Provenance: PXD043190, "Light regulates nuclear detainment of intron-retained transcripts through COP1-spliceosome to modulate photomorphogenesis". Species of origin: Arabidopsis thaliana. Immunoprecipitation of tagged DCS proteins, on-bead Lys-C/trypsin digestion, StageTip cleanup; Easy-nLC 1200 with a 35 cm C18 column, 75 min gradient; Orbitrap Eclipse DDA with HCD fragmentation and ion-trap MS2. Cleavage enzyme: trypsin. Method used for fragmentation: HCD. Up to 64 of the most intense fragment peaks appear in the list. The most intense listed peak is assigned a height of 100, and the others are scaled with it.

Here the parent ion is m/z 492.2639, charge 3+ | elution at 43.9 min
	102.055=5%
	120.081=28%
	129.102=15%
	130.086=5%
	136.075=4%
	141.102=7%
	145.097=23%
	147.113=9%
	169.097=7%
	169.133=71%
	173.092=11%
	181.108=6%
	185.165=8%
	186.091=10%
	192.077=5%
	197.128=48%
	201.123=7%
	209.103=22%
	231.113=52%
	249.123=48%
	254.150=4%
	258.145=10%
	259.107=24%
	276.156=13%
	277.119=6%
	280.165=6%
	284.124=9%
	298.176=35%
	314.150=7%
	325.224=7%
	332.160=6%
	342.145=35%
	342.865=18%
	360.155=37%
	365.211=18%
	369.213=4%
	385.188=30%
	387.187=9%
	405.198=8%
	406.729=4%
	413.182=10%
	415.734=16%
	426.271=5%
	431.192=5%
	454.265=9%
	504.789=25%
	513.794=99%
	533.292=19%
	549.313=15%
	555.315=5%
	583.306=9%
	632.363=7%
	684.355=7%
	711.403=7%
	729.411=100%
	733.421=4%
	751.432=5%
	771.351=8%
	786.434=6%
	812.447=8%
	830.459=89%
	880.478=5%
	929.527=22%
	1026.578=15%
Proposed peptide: EFTAPVTPVKEEK
Certainty: very high, 99%
Modifications: none; Molecular formula: C67H107N15O22; Theoretical neutral mass: 1473.7715 Da; Explained intensity: 78%; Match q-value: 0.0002; Residues the ladder does not order: E1-F2
Matched peaks:
y1 147.113
y2 276.156
y3 405.198
y4 533.292
y5 632.363
y6 729.411
y6++ 365.211
y7 830.459
y7++ 415.734
y8 929.527
y9 1026.578
y9++ 513.794
y10++ 549.313
b2 277.119
y1-H2O 129.102
y1-NH3 130.086
y2-H2O 258.145
y3-H2O 387.187
y6-H2O 711.403
y7-H2O 812.447
y7-H2O++ 406.729
y9-H2O++ 504.789
b2-H2O 259.107
b3-H2O 360.155
b4-H2O 431.192
a1 102.055
a2 249.123
int(AP-CO) 141.102
int(TA-CO) 145.097
int(AP) 169.097
int(PV-CO) 169.133
int(TA) 173.092
int(PV) 197.128
int(VT) 201.123
int(PVT-H2O) 280.165
int(PVT) 298.176
int(PVK) 325.224
int(TAPV) 369.213
int(TPVK) 426.271
int(PVKE) 454.265
int(PVKEE) 583.306
imm. F 120.081